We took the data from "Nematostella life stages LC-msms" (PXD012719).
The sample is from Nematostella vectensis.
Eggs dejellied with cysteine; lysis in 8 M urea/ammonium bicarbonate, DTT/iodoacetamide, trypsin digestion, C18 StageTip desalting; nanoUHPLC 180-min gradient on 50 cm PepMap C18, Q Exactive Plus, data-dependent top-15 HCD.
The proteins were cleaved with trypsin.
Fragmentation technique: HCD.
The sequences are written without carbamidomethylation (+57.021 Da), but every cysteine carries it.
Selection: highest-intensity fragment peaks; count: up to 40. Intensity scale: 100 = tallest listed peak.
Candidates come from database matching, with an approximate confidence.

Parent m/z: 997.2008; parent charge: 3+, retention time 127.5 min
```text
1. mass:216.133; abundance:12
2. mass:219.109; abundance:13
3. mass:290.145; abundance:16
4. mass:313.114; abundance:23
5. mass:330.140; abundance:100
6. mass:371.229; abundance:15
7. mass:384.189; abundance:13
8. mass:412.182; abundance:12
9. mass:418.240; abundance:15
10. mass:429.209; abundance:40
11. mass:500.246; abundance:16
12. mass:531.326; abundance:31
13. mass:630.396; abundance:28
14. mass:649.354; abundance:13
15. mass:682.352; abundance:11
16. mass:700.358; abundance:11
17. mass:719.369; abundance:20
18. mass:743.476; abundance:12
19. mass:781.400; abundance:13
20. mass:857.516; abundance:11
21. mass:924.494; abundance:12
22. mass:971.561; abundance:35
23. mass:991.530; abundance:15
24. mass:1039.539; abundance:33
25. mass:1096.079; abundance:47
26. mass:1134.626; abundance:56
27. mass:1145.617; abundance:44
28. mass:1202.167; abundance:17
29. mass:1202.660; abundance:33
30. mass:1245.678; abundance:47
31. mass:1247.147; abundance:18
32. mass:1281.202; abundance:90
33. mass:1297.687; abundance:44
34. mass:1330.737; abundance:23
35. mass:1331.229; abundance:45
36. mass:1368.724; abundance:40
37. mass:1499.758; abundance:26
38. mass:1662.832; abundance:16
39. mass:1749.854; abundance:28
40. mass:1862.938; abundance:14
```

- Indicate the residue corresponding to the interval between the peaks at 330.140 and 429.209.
  The observed gap, 99.069, agrees with the residue mass of valine (V), 99.068.

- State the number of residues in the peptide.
  26 amino acid residues.

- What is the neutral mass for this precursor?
  Taking the proton mass 1.00728 off the m/z and then multiplying by 3 gives 2988.581 Da.

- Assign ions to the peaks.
  330.140 [b3] | 1281.202 [y22++] | 1134.626 [y9] | 1245.678 [y21++] | 1096.079 [y18++] | 1331.229 [y23++ 13C] | 1297.687 [y10] | 1145.617 [y19++] | 429.209 [b4] | 1368.724 [y11] | 971.561 [y8] | 1202.660 [y20++ 13C] | 1039.539 [y17++] | 531.326 [y4] | 630.396 [y5] | 1749.854 [y14] | 1499.758 [y12] | 1330.737 [y23++] | 313.114 [b3-NH3] | 1202.167 [y20++] | 1662.832 [y13] | 290.145 [y2] | 500.246 [b5] | 371.229 [VASL internal] | 418.240 [y3] | 991.530 [parent-NH3+++] | 1862.938 [y15] | 649.354 [y10++] | 216.133 [SK internal] | 412.182 [b4-NH3] | 743.476 [y6] | 857.516 [y7] | 682.352 [b7-H2O] | 700.358 [b7]

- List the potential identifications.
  {"SNQVASLVISKLSYMAYYNNLVLKDR": 0.99}

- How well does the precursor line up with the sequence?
  Calc. m/z 997.1987, error +2.1 ppm.